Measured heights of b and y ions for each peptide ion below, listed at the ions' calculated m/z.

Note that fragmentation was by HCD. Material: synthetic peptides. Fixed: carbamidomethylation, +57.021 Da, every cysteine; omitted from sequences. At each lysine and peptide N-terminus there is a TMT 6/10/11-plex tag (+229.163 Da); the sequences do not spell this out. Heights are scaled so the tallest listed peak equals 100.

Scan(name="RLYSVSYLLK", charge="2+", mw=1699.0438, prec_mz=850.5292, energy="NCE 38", ions=[(376.276,100,"y_1"),(386.271,26,"b_1"),(489.360,26,"y_2"),(549.811,6,"b_7 2+"),(602.444,16,"y_3"),(662.419,6,"b_3"),(749.451,7,"b_4"),(765.507,7,"y_4"),(852.539,20,"y_5"),(1038.640,7,"y_7"),(1201.703,11,"y_8"),(1211.699,7,"b_8"),(1314.787,7,"y_9"),(1324.783,9,"b_9")])

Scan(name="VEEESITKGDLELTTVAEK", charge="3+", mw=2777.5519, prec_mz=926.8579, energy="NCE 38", ions=[(329.239,22,"b_1"),(376.276,72,"y_1"),(458.281,19,"b_2"),(505.318,31,"y_2"),(576.355,39,"y_3"),(587.324,19,"b_3"),(675.424,22,"y_4"),(687.898,19,"b_8 2+"),(773.922,100,"b_10 2+"),(776.472,25,"y_5"),(803.398,17,"b_5"),(830.464,22,"b_11 2+"),(877.519,31,"y_6"),(881.522,22,"y_12 2+"),(894.985,72,"b_12 2+"),(916.482,14,"b_6"),(951.527,19,"b_13 2+"),(990.603,17,"y_7"),(1002.051,8,"b_14 2+"),(1052.575,8,"b_15 2+"),(1119.646,11,"y_8"),(1137.628,8,"b_17 2+"),(1225.667,11,"y_18 2+"),(1232.730,19,"y_9"),(1404.778,6,"y_11")])

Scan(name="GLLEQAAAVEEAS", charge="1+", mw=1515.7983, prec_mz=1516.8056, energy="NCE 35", ions=[(287.192,29,"b_1"),(400.276,70,"b_2"),(513.360,57,"b_3"),(642.402,86,"b_4"),(770.461,100,"b_5"),(841.498,91,"b_6"),(912.535,81,"b_7"),(983.572,52,"b_8"),(1082.641,15,"b_9"),(1211.683,10,"b_10"),(1340.726,4,"b_11")])

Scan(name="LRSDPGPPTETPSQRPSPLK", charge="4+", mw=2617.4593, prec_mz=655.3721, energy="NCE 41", ions=[(250.181,6,"b_2 2+"),(293.697,4,"b_3 2+"),(343.254,3,"b_1"),(351.211,100,"b_4 2+"),(376.276,3,"y_1"),(399.737,2,"b_5 2+"),(428.248,9,"b_6 2+"),(463.803,6,"y_6 2+"),(476.774,9,"b_7 2+"),(499.355,1,"b_2"),(525.301,2,"b_8 2+"),(527.832,1,"y_7 2+"),(556.316,1,"y_13 3+"),(571.348,2,"y_8 2+"),(575.825,3,"b_9 2+"),(586.413,3,"y_3"),(588.667,2,"y_14 3+"),(619.875,15,"y_9 2+"),(640.346,9,"b_10 2+"),(670.398,6,"y_10 2+"),(690.870,7,"b_11 2+"),(701.414,20,"b_4"),(734.920,3,"y_11 2+"),(770.497,3,"y_5"),(782.912,1,"b_13 2+"),(785.444,5,"y_12 2+"),(833.970,11,"y_13 2+"),(855.489,8,"b_6"),(882.496,7,"y_14 2+"),(911.007,2,"y_15 2+"),(926.598,14,"y_6"),(959.533,5,"y_16 2+"),(1141.689,2,"y_8"),(1238.742,11,"y_9"),(1279.684,1,"b_10"),(1339.790,2,"y_10"),(1666.932,1,"y_13")])

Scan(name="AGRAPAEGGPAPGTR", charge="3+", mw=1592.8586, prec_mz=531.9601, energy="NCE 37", ions=[(175.119,88,"y_1"),(257.669,24,"b_3 2+"),(299.669,15,"y_6 2+"),(430.241,38,"y_4"),(441.753,37,"b_7 2+"),(498.775,30,"b_9 2+"),(501.278,10,"y_5"),(547.301,31,"b_10 2+"),(582.820,100,"b_11 2+"),(598.331,28,"y_6"),(655.352,16,"y_7"),(659.857,33,"b_13 2+"),(710.381,22,"b_14 2+"),(712.374,64,"y_8"),(841.416,27,"y_9"),(912.453,12,"y_10"),(996.542,12,"b_9"),(1009.506,33,"y_11")])

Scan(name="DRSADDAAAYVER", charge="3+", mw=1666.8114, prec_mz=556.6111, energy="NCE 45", ions=[(175.119,100,"y_1"),(251.153,27,"b_2 2+"),(294.669,10,"b_3 2+"),(304.162,13,"y_2"),(330.187,5,"b_4 2+"),(345.197,16,"b_1"),(387.701,57,"b_5 2+"),(403.230,20,"y_3"),(445.214,97,"b_6 2+"),(480.733,30,"b_7 2+"),(516.251,52,"b_8 2+"),(551.770,42,"b_9 2+"),(566.293,24,"y_4"),(633.302,6,"b_10 2+"),(637.330,25,"y_5"),(659.367,2,"b_4"),(662.318,4,"y_12 2+"),(708.367,16,"y_6"),(774.394,8,"b_5"),(779.405,27,"y_7"),(889.421,11,"b_6"),(894.432,13,"y_8"),(960.458,3,"b_7"),(1009.458,4,"y_9"),(1031.495,6,"b_8"),(1080.496,4,"y_10"),(1102.533,9,"b_9"),(1167.528,4,"y_11")])

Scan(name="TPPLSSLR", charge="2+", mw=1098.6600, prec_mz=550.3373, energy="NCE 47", ions=[(175.119,100,"y_1"),(288.203,12,"y_2"),(331.218,78,"b_1"),(336.706,5,"y_6 2+"),(375.235,8,"y_3"),(428.271,8,"b_2"),(462.267,17,"y_4"),(575.351,10,"y_5"),(638.407,10,"b_4"),(672.404,25,"y_6"),(725.440,8,"b_5"),(769.457,48,"y_7"),(812.472,3,"b_6")])

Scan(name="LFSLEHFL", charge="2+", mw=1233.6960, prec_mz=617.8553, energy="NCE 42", ions=[(132.102,2,"y_1"),(279.170,9,"y_2"),(343.254,29,"b_1"),(416.229,4,"y_3"),(478.774,11,"b_6 2+"),(490.323,22,"b_2"),(577.355,75,"b_3"),(690.439,52,"b_4"),(819.481,100,"b_5")])

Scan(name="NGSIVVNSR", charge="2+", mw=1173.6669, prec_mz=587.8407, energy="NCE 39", ions=[(175.119,53,"y_1"),(262.151,13,"y_2"),(344.213,33,"b_1"),(376.194,13,"y_3"),(401.235,13,"b_2"),(475.262,13,"y_4"),(488.267,47,"b_3"),(574.331,20,"y_5"),(601.351,100,"b_4"),(687.415,7,"y_6"),(700.419,93,"b_5"),(774.447,7,"y_7"),(799.488,33,"b_6"),(831.468,27,"y_8"),(913.530,13,"b_7")])